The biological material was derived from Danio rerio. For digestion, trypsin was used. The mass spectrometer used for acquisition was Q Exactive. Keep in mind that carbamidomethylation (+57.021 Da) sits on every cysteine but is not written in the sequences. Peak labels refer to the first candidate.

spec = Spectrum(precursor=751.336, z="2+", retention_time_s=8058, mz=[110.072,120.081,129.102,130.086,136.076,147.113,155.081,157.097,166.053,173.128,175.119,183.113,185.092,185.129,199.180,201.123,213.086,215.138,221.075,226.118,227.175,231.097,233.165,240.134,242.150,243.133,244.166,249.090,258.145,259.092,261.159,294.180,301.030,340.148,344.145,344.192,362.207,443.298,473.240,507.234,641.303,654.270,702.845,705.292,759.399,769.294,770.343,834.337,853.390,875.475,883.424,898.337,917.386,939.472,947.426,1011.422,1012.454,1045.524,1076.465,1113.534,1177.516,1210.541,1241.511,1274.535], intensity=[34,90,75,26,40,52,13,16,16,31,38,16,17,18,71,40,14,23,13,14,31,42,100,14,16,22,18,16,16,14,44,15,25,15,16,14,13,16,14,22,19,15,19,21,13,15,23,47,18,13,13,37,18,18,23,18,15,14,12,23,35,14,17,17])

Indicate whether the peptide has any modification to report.
Yes, oxidation on M8 and oxidation on M11.

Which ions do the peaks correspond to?
120.081 imm. F, 175.119 y1, 233.165 a2, 261.159 b2, 344.192 b3-H2O, 362.207 b3, 473.240 b4-H2O, 507.234 y5, 654.270 y6, 769.294 y7, 834.337 y8-CH4SO, 898.337 y8, 947.426 y9-CH4SO, 1011.422 y9, 1076.465 y10-CH4SO, 1177.516 y11-CH4SO, 1241.511 y11

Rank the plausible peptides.
- FITEIEDM[Oxidation]GGM[Oxidation]AR (prob. 99%)